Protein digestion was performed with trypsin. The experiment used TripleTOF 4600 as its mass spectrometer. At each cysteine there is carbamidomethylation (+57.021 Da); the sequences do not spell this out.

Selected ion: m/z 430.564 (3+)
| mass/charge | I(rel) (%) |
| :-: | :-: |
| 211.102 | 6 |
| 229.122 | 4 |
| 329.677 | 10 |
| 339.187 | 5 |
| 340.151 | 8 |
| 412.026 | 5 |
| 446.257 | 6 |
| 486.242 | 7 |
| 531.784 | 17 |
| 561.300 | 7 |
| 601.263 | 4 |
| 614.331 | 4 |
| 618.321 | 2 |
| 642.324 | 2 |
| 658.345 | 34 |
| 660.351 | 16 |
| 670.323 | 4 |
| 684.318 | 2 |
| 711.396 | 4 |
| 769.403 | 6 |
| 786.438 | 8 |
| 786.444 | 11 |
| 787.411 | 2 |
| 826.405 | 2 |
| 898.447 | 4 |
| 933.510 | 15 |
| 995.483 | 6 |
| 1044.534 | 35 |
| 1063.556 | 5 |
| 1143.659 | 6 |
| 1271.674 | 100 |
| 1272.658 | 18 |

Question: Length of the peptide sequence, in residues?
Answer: The peptide is 11 residues long.

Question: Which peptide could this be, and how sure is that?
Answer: QVEFKPDAVEK, 99%

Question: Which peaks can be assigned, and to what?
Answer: 329.68: y6^2+, 340.15: b3-NH3, 446.26: y4, 486.24: b4-H2O, 531.78: y9^2+, 561.30: y5, 614.33: b5-H2O, 658.35: y6, 711.40: b6-H2O, 769.40: y7-NH3, 786.44: y7, 826.41: b7-H2O, 898.45: b8-NH3, 933.51: y8, 1044.53: y9-H2O

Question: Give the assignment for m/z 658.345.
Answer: m/z 658.345, ion y6, the last 6 residues (PDAVEK), charge 1+.

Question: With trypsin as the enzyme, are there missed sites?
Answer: Missed sites: 0.